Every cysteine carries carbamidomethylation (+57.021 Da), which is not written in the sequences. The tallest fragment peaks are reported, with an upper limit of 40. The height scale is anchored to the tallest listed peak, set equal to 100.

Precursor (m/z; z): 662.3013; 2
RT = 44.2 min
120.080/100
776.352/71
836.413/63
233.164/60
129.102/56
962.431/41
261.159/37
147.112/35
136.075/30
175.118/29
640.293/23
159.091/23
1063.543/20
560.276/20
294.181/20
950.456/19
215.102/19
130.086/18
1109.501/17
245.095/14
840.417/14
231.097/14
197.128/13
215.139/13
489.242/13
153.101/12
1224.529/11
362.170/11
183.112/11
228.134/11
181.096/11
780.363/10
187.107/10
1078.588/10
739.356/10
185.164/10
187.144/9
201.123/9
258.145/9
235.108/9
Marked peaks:
y1+ +R 175.118
y4+ +GQE 489.242
y5+ +A 560.276
y7+ +DT 776.352
y8+ +W 962.431
y9+ +F 1109.501
y10+ +D 1224.529
b2+ +VD 215.102
b3+ +F 362.170
a2+ 187.107
F immonium 120.080
W immonium 159.091
Candidate: VDFWDTAGQER, 99%
PTMs: none
Monoisotopic mass: 1322.5891 Da
Error: -0.8 ppm
Explained intensity: 39%
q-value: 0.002
Observed mass: 1322.588 Da

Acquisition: Sample details: organism: Dichocoenia stokesii; material: coral nubbin (tissue with skeleton). Protease: trypsin. Mass spectrometer: Orbitrap Fusion Lumos.